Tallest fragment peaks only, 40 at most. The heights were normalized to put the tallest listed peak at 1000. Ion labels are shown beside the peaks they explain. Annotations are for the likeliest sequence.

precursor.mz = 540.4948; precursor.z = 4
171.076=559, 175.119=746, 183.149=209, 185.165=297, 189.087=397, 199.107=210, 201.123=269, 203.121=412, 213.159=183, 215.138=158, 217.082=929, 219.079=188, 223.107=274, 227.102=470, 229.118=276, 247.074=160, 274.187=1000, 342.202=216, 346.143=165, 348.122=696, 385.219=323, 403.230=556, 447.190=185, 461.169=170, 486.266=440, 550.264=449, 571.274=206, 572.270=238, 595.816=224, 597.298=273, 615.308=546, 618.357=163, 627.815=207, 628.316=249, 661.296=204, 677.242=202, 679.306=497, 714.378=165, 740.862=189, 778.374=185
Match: unidentified

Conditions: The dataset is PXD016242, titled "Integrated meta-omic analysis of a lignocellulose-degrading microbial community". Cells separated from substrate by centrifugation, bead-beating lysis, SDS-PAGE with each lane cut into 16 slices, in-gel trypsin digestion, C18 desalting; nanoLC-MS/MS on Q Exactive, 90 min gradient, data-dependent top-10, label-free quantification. Sample conditions: organism: SEM1b microbial consortium (Ruminiclostridium thermocellum, Coprothermobacter proteolyticus, Methanothermobacter thermautotrophicus and others); material: cells from culture; medium: spruce cellulose medium; time: 18 h. Digestion protease: trypsin. Acquisition details: instrument Q Exactive, fragmentation HCD.